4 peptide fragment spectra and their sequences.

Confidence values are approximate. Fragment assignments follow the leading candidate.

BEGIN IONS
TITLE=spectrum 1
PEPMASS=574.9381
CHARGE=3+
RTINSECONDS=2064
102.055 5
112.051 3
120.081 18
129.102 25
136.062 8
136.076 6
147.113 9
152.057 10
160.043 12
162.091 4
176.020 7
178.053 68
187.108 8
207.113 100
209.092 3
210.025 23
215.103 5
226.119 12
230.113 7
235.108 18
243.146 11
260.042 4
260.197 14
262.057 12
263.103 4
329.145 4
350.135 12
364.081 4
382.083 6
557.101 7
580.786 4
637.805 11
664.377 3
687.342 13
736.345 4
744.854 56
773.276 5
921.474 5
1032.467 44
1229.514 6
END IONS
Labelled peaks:
- y1 +K, 147.113
- y2 +L, 260.197
- y9, 1032.467
- y10^2 +K, 580.786
- y11^2 +N, 637.805
- y12^2 +V, 687.342
- y13^2 +D, 744.854
- b2 +SF, 235.108
- b3 +D, 350.135
- y1-H2O, 129.102
- y13-NH3^2, 736.345
- a2, 207.113
- int DV-CO, 187.108
- int DV, 215.103
- int NK, 243.146
- int FD, 263.103
- int DVN, 329.145
- Imm-E, 102.055
- Imm-F, 120.081
Leading candidate: SFDVNKPGC(cam)EVDDLK
ID confidence: 99%
Other candidates: none in contention
Mass error: -0.3 ppm | Intensity explained: 63% | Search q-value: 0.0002

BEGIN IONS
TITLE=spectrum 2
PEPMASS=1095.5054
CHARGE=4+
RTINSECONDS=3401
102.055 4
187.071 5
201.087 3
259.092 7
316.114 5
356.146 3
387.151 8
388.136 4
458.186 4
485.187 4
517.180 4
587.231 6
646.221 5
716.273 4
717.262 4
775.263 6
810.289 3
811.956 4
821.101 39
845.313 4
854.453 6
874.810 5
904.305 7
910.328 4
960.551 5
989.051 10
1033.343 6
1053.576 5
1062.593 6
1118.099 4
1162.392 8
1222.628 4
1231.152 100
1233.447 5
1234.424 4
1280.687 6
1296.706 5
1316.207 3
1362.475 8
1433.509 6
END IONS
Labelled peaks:
- y9, 1062.593
- y11 +PH, 1296.706
- y14^2 +VLN, 811.956
- y17^2 +PTV, 960.551
- y18^2 +G, 989.051
- y19^2 +E, 1053.576
- y20^2 +E, 1118.099
- y22^2 +PE, 1231.152
- y22^3, 821.101
- y23^2 +V, 1280.687
- y24^2 +A, 1316.207
- b2 +EE, 259.092
- b3 +E, 388.136
- b4 +E, 517.180
- b5 +E, 646.221
- b6 +E, 775.263
- b7 +E, 904.305
- b8 +E, 1033.343
- b9 +E, 1162.392
- b10 +A, 1233.447
- b11 +E, 1362.475
- b12 +A, 1433.509
- y22-NH3^2, 1222.628
- a1, 102.055
- int GE, 187.071
- int EA, 201.087
- int GEE, 316.114
- int PEE, 356.146
- int EAGE, 387.151
- int PEEE, 485.187
Leading candidate: EEEEEEEEEAEAGEEAVPEEEGPTVVLNPHPSLGYKEIR
ID confidence: 99%
Other candidates: none in contention
Mass error: +3.5 ppm | Intensity explained: 87% | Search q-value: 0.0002 | Organism: Homo sapiens

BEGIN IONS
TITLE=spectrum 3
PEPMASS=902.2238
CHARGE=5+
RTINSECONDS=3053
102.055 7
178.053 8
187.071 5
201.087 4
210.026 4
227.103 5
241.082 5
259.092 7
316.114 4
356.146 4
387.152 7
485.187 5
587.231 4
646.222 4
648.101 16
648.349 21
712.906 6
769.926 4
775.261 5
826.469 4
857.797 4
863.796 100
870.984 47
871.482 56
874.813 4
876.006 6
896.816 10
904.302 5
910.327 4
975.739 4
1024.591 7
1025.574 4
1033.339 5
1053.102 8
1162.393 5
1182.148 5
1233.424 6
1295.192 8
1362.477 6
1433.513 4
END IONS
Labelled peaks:
- y12^2, 712.906
- y13^2 +N, 769.926
- y14^2 +L, 826.469
- y15^2 +V, 876.006
- y18^2 +PTV, 1024.591
- y19^2 +G, 1053.102
- y21^2 +EE, 1182.148
- y23^2 +PE, 1295.192
- y23^3, 863.796
- y24^3 +V, 896.816
- b2 +EE, 259.092
- b5 +EEE, 646.222
- b6 +E, 775.261
- b7 +E, 904.302
- b8 +E, 1033.339
- b9 +E, 1162.393
- b10 +A, 1233.424
- b11 +E, 1362.477
- b12 +A, 1433.513
- b2-H2O, 241.082
- a1, 102.055
- int GE, 187.071
- int EA, 201.087
- int PE, 227.103
- int GEE, 316.114
- int PEE, 356.146
- int EAGE, 387.152
- int PEEE, 485.187
Leading candidate: EEEEEEEEEAEAGEEAVPEEEGPTVVLNPHPSLGYKEIRK
ID confidence: 90%
Other candidates: none in contention
Mass error: +2.3 ppm | Intensity explained: 59% | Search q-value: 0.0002 | Organism: Homo sapiens

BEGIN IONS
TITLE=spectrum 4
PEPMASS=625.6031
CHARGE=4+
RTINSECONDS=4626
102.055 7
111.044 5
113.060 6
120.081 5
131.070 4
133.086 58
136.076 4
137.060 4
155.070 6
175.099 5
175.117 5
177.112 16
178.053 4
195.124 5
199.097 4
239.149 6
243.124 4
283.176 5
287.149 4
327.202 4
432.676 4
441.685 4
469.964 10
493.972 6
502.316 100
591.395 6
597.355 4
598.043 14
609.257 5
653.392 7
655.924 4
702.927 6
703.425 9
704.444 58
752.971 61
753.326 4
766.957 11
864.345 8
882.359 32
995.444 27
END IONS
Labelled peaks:
- y1 +R, 175.117
- y11^2, 591.395
- y12^2 +E, 655.924
- y13^2 +P, 704.444
- y13^3, 469.964
- y14^2 +P, 752.971
- y14^3, 502.316
- b6, 609.257
- b8 +GS, 753.326
- b9 +E, 882.359
- b9^2, 441.685
- b10 +L, 995.444
- b9-H2O, 864.345
- b9-H2O^2, 432.676
- int GVLG, 327.202
- Imm-E, 102.055
Leading candidate: AADHDVGSELPPEGVLGALLRVKR
ID confidence: 90%
Other candidates: none in contention
Mass error: +9.1 ppm | Intensity explained: 63% | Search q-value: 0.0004 | Organism: Homo sapiens

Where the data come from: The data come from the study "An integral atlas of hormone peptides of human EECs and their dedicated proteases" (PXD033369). Species sampled: Homo sapiens. The digesting enzyme was trypsin. Run on Orbitrap Exploris 480.